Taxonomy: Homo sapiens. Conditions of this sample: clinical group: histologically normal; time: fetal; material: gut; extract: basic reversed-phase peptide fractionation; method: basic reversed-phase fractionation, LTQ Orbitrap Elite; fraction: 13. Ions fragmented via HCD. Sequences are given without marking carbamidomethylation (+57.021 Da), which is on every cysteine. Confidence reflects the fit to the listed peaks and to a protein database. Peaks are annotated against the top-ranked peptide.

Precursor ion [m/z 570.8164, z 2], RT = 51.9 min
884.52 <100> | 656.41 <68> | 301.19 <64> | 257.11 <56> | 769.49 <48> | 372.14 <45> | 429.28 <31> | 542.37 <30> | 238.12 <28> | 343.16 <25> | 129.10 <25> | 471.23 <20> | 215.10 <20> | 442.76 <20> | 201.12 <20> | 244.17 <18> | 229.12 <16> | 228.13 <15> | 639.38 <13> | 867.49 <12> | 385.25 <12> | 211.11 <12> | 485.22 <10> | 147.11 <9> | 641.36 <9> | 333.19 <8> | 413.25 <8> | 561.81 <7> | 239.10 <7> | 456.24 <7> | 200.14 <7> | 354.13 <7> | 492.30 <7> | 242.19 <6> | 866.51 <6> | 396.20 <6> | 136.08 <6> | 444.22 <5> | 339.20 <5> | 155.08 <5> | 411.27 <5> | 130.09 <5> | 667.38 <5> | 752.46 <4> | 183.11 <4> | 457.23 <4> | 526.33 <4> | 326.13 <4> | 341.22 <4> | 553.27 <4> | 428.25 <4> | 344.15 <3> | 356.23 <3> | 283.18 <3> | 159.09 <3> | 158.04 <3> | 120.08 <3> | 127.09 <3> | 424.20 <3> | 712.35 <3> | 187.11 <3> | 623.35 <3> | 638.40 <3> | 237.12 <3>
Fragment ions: y8 884.52 | y6 656.41 | y3 301.19 | b2 257.11 | y7 769.49 | b3 372.14 | y4 429.28 | y5 542.37 | int(DLN) 343.16 | y1-H2O 129.10 | int(VD) 215.10 | y8++ 442.76 | y2 244.17 | a2 229.12 | int(LN) 228.13 | y6-NH3 639.38 | y8-NH3 867.49 | y7++ 385.25 | b4 485.22 | y1 147.11 | int(NLKG) 413.25 | precursor-H2O++ 561.81 | b2-H2O 239.10 | int(DLNL) 456.24 | int(LN-CO) 200.14 | b3-H2O 354.13 | y9++ 492.30 | int(LK) 242.19 | y8-H2O 866.51 | int(GP) 155.08 | y4-H2O 411.27 | y1-NH3 130.09 | y7-NH3 752.46 | a4 457.23 | int(LNL) 341.22 | a3 344.15 | int(NLK) 356.23 | y3-H2O 283.18 | b1 158.04 | int(GP-CO) 127.09 | b6 712.35 | int(VD-CO) 187.11
Assignment: (+42.01)-DVDLNLKGPK
Assignment confidence: 99%
Lower-ranked matches: none close
Modifications: acetylation on the N-terminus; Calculated mass: 1139.6186 Da; Precursor error: -0.3 ppm; Backbone bonds with an ion: 9 of 9; Species: Homo sapiens; Neutral mass: 1139.618 Da; Order not shown by the fragments: none